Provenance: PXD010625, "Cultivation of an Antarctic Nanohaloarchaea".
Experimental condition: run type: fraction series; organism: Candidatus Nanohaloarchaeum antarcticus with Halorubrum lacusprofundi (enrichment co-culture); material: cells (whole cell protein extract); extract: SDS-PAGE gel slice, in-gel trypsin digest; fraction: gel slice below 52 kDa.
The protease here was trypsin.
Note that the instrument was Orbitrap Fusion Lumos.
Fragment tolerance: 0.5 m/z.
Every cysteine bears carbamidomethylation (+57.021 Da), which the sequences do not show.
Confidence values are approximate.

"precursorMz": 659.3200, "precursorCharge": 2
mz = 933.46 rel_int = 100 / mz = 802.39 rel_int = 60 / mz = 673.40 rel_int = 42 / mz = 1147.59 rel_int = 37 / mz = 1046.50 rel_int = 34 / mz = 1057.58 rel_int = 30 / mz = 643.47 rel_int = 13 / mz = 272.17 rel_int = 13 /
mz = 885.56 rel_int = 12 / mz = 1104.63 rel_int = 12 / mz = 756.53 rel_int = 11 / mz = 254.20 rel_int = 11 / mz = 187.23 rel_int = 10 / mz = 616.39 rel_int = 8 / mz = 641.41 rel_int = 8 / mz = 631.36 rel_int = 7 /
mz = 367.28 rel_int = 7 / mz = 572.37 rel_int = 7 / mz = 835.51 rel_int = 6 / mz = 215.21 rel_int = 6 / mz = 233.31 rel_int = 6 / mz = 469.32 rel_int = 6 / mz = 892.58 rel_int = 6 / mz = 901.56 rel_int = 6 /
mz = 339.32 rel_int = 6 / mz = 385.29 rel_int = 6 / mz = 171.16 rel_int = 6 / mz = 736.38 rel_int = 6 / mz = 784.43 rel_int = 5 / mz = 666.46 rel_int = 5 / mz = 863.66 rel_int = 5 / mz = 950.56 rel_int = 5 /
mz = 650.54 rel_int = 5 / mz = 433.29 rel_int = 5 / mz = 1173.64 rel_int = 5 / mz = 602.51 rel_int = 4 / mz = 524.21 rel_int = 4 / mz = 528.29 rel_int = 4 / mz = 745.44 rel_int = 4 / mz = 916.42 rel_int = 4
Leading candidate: GITLMEGFMYR (almost certain)
Intensity explained: 64%; Bond coverage: 7 of 10; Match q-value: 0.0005; Residues whose order the peaks leave open: G1-I2, M9-R11
Ions assigned:
m/z 171.16: b2
m/z 254.20: b3-H2O
m/z 272.17: b3
m/z 367.28: b4-H2O
m/z 385.29: b4
m/z 469.32: y3
m/z 616.39: y4
m/z 650.54: precursor-H2O^2+
m/z 673.40: y5
m/z 784.43: y6-H2O
m/z 802.39: y6
m/z 916.42: y7-NH3
m/z 933.46: y7
m/z 1046.50: y8
m/z 1147.59: y9